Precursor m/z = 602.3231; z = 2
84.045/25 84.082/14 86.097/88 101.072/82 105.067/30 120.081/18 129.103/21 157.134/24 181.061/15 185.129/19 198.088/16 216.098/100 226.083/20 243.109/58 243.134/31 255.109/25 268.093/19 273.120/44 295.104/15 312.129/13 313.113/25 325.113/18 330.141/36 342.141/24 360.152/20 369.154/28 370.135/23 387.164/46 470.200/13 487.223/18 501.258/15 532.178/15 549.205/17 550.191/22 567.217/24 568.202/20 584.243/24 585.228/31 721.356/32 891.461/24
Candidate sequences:
1) IAQGIGMDTVAK, 0.90
Modified residues: none; Elemental formula: C51H90N14O17S; Theoretical neutral mass: 1202.6329 Da; Precursor mass error: -1.0 ppm; Share of listed intensity explained: 30%; Cleavages seen: 3 of 11; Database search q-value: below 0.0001; Protein: Penicillin-binding protein 1A (Pden_1816, A1B319); Location: 552-563; Taxon: Paracoccus denitrificans; Measured neutral mass: 1202.632 Da; Order taken from the database: I1-A2, G4-I5, G6-K12
Interpreted peaks:
84.045/25 [Imm-Q-NH3] 84.082/14 [Imm-K-NH3] 86.097/88 [Imm-L/I] 101.072/82 [Imm-Q] 105.067/30 [?] 120.081/18 [?] 129.103/21 [y1-H2O] 157.134/24 [a2] 181.061/15 [?] 185.129/19 [b2] 198.088/16 [?] 216.098/100 [?] 226.083/20 [?] 243.109/58 [?] 243.134/31 [?] 255.109/25 [?] 268.093/19 [?] 273.120/44 [?] 295.104/15 [?] 312.129/13 [?] 313.113/25 [?] 325.113/18 [?] 330.141/36 [?] 342.141/24 [?] 360.152/20 [?] 369.154/28 [?] 370.135/23 [?] 387.164/46 [?] 470.200/13 [?] 487.223/18 [?] 501.258/15 [y10-H2O 2+] 532.178/15 [?] 549.205/17 [?] 550.191/22 [?] 567.217/24 [?] 568.202/20 [?] 584.243/24 [?] 585.228/31 [?] 721.356/32 [y7] 891.461/24 [y9]

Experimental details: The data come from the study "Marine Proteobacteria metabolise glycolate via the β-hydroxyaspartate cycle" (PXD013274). Origin (species): Paracoccus denitrificans PD1222. Cleavage enzyme: trypsin. For these measurements the instrument was Q Exactive.